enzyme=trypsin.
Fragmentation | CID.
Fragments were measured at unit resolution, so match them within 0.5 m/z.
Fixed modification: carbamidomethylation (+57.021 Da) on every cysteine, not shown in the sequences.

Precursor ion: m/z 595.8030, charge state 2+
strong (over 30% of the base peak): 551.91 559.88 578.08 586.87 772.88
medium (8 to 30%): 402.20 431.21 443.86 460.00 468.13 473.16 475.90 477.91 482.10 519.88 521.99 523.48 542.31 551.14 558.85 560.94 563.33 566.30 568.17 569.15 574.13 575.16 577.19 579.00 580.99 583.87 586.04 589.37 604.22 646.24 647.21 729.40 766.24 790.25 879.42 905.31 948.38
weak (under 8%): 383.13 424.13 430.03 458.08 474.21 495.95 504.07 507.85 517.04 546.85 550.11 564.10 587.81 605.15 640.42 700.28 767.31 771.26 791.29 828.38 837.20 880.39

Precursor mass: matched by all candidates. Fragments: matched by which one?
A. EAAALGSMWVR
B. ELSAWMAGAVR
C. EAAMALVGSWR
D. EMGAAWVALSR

B, namely ELSAWMAGAVR. Compare the matched b and y ions: 2 for A, 7 for B, 5 for C and 3 for D.

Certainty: very strong, 99%
Peaks accounted for:
m/z 586.87: precursor-H2O^2
m/z 604.22: y6
m/z 569.15: b5-H2O
m/z 790.25: y7
m/z 402.20: y4
m/z 473.16: y5
m/z 948.38: y9
m/z 431.21: y8^2
m/z 828.38: b8-H2O
m/z 605.15: y6 isotope
m/z 771.26: b7-H2O
m/z 700.28: b6-H2O
m/z 791.29: y7 isotope
m/z 383.13: b4-H2O